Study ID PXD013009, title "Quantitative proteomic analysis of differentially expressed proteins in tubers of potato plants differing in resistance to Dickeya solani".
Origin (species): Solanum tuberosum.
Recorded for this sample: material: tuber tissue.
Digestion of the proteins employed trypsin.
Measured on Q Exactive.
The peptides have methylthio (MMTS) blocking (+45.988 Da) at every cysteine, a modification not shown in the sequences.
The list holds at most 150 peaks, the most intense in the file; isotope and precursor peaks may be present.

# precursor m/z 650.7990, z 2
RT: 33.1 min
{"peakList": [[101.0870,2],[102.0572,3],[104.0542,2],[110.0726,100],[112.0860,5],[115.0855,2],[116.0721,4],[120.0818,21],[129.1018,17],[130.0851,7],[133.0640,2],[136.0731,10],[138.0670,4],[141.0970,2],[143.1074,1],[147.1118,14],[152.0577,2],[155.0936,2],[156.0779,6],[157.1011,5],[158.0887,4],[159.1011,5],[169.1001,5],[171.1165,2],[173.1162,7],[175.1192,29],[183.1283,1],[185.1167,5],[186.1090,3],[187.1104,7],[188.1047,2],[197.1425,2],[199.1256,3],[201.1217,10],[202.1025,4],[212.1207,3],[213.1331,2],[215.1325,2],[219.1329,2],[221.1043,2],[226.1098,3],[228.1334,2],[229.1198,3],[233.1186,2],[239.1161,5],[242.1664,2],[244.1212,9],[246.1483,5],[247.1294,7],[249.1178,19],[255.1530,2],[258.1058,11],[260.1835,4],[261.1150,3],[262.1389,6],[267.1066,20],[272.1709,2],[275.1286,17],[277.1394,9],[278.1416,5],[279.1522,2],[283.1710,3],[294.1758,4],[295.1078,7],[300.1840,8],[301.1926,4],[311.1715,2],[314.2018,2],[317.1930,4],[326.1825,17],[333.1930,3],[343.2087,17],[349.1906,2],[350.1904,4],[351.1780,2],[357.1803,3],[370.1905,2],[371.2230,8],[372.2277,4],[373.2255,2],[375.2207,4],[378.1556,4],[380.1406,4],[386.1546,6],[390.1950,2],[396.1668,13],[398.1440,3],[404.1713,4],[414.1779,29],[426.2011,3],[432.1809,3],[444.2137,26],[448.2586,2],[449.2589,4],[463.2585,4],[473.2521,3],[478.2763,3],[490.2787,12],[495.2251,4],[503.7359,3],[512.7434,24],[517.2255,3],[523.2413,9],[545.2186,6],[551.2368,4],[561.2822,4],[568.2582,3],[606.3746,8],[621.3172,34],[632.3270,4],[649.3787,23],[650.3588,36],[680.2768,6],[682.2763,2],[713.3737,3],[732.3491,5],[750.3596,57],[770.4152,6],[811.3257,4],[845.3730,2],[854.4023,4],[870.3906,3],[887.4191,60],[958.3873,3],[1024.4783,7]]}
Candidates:
1. FEHHEMFPAR (0.99)
Modifications: none
Chemical formula: C59H81N17O15S
Calculated monoisotopic mass: 1299.5819 Da
Intensity explained: 54%
Bond coverage: 7 of 9
Protein match: diaminopimelate epimerase (KY290_038264, A0ABQ7TZ74)
Residues: 269-278
Residues the ladder does not order: F1-E2, P8-A9
Peaks accounted for: y1 +R = 175.12; y3 +PA = 343.21; y4 +F = 490.28; y5 +M = 621.32; y6 +E = 750.36; y7 +H = 887.42; y7(2+) = 444.21; y8 +H = 1024.48; y8(2+) = 512.74; b3 +FEH = 414.18; b4 +H = 551.24; b5 +E = 680.28; b6 +M = 811.33; b7 +F = 958.39; y3-NH3 = 326.18; y4-NH3 = 473.25; y6-H2O = 732.35; y7-NH3 = 870.39; y8-H2O(2+) = 503.74; y9-H2O(2+) = 568.26; b3-H2O = 396.17; a4 = 523.24; int. EH-CO = 239.12; int. EH = 267.11; int. EHH-H2O = 386.15; int. EHH = 404.17; int. HEMF = 545.22; Imm-M = 104.05; Imm-H = 110.07; Imm-R-NH3 = 112.09; Imm-F = 120.08